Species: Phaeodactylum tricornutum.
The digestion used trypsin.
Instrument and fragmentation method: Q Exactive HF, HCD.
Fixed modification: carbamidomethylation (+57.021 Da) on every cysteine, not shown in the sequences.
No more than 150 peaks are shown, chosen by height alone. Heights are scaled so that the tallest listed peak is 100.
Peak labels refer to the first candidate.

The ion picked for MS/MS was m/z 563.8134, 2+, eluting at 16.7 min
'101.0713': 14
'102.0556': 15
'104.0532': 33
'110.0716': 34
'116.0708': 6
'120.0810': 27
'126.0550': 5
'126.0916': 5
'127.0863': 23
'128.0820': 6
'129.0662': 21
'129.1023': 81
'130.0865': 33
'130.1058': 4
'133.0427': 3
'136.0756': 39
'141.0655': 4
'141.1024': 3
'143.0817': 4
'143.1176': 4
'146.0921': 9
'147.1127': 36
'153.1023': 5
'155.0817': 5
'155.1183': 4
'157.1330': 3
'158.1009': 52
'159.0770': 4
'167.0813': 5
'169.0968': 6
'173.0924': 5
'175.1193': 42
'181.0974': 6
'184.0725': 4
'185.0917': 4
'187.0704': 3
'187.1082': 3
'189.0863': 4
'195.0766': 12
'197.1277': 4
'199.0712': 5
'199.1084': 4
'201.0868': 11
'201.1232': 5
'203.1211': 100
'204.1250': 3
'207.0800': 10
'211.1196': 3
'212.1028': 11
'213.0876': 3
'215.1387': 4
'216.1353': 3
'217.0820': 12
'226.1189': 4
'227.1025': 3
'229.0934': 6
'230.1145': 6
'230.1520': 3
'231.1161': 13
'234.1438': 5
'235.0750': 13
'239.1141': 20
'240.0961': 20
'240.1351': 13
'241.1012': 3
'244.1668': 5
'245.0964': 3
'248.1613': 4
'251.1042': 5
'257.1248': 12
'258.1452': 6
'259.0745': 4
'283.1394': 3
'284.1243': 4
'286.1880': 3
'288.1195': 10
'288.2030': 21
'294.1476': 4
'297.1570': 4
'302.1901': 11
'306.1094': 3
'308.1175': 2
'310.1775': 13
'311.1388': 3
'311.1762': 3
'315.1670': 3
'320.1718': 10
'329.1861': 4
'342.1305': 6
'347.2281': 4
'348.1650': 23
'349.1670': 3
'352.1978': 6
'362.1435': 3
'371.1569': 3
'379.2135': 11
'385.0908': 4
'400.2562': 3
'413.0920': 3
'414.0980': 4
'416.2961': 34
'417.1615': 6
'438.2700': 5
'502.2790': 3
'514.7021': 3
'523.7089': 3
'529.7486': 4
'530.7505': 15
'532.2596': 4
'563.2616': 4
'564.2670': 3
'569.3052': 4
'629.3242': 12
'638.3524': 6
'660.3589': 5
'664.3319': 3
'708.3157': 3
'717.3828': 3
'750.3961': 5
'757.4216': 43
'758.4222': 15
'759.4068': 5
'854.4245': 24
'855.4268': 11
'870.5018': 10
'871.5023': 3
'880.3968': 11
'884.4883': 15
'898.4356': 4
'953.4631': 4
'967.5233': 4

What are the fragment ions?
147.1127	y1 +K
416.2961	y3 +LR
660.3589	y5 +ED
757.4216	y6 +P
379.2135	y6^2+
870.5018	y7 +L
257.1248	b2 +QQ
129.1023	y1-H2O
130.0865	y1-NH3
286.1880	y2-NH3
239.1141	b2-H2O
240.0961	b2-NH3
352.1978	b3-H2O
101.0713	a1
102.0556	imm. E
130.1058	y1-H2O M+1
241.1012	b2-NH3 M+1
758.4222	y6 M+1
871.5023	y7 M+1

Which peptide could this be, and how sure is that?
* QQLPEDLRK | very high, 98%

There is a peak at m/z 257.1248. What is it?
Peak at m/z 257.1248, assigned b2: the first 2 residues (QQ), charge 1+.

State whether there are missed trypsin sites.
The number of missed sites is 1: after R8.

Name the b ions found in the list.
b2.

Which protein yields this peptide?
MCM C-terminal AAA(+) ATPase domain-containing protein (PTTT1_LOCUS44599, A0A8J9SE90), residues 35 to 43.